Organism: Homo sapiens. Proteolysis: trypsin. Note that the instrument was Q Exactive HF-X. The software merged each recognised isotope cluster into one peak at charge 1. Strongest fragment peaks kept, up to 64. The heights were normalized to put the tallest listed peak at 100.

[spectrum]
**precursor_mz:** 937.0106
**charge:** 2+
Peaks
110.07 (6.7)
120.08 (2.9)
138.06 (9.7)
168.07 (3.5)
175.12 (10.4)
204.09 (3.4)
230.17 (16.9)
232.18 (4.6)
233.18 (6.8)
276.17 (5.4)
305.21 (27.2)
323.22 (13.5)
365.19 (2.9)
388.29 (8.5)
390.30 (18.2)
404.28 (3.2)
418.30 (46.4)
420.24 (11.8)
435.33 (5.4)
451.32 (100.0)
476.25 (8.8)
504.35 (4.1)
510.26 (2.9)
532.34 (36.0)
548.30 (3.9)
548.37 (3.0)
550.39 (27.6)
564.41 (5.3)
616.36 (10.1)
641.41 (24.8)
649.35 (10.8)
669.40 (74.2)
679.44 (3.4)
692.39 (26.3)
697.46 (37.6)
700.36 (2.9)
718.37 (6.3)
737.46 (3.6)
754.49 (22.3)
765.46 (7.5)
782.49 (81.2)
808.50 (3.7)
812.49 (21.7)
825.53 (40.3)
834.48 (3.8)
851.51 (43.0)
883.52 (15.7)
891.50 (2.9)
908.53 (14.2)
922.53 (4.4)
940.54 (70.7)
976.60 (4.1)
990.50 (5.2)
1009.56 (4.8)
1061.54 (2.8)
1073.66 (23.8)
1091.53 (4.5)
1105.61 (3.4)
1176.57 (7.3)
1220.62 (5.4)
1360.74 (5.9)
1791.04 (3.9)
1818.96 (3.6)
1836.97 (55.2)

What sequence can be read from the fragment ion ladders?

Given a precursor m/z of 937.0106 and a charge of 2+, the neutral mass equals 1872.007 Da.

Reading from the C-terminal end, the y series starts at water plus a proton (19.018):
y1 451.32: +432.30 = K(+304.21)
y2 550.39: +99.07 = V
y3 697.46: +147.07 = F
y4 812.49: +115.03 = D
y5 883.52: +71.03 = A
y6 940.54: +57.02 = G
y7 1091.53: +150.99 = C(+47.98)
From: last y ion; to: whole peptide (MH+); difference: 781.48 = a gap, left open

Reading the b ions from the N-terminus, with a proton (1.007) as the start:
b1 418.30: +417.29 = L/I with the terminal +304.21
b2 532.34: +114.04 = N
b3 669.40: +137.06 = H
b4 782.49: +113.09 = L/I
b? 990.50: +208.01 = a gap, left open
b? 1061.54: +71.04 = A
b? 1176.57: +115.03 = D
The gap from the last b ion to the whole peptide (MH+, less water) is 678.43, which corresponds to a gap, left open

The matched peptide is (tmtpro)-LNHLC(triox)GADFVK(tmtpro), calculated mass 1872.006 Da. These steps cannot tell L from I.

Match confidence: 90%
Identified fragments: y1+ 451.32, y2+ 550.39, y3+ 697.46, y4+ 812.49, y5+ 883.52, y6+ 940.54, y7+ 1091.53, b1+ 418.30, b2+ 532.34, b3+ 669.40, b4+ 782.49, b6+ 990.50, b7+ 1061.54, b8+ 1176.57, y6-H2O+ 922.53, b4-NH3+ 765.46, a1+ 390.30, a2+ 504.35, a3+ 641.41, a4+ 754.49, int(NHL) 365.19, imm. H 110.07, imm. F 120.08, whole tag 305.21